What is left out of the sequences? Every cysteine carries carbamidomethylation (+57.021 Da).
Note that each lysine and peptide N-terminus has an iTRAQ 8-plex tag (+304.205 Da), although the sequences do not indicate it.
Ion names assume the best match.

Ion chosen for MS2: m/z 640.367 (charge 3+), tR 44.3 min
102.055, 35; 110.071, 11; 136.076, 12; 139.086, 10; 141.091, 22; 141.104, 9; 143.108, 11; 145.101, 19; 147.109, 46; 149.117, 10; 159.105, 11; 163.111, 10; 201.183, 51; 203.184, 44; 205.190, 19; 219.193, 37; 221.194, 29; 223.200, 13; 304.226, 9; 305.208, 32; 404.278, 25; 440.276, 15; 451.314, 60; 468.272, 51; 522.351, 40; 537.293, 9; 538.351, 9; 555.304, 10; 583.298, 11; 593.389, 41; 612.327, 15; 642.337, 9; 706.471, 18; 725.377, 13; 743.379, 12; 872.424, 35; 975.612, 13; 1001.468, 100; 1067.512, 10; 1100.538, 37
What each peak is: 451.314 [y1 +K] | 522.351 [y2 +A] | 593.389 [y3 +A] | 706.471 [y4 +L] | 468.272 [b1 +Y] | 555.304 [b2 +S] | 642.337 [b3 +S] | 743.379 [b4 +T] | 872.424 [b5 +E] | 1001.468 [b6 +E] | 1100.538 [b7 +V] | 537.293 [b2-H2O] | 725.377 [b4-H2O] | 440.276 [a1] | 102.055 [Imm-E] | 136.076 [Imm-Y]
Best candidate: YSSTEEVLLAAK - 0.99
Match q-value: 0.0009

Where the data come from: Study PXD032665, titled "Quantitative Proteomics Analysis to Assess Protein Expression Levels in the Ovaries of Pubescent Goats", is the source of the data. The sample was sourced from Capra hircus. Recorded for this sample: strain: Anhui white goat; material: ovary; itraq mix: prepubertal and pubertal ovaries. The sample was digested using trypsin. Measurements were performed with Q Exactive HF as the instrument.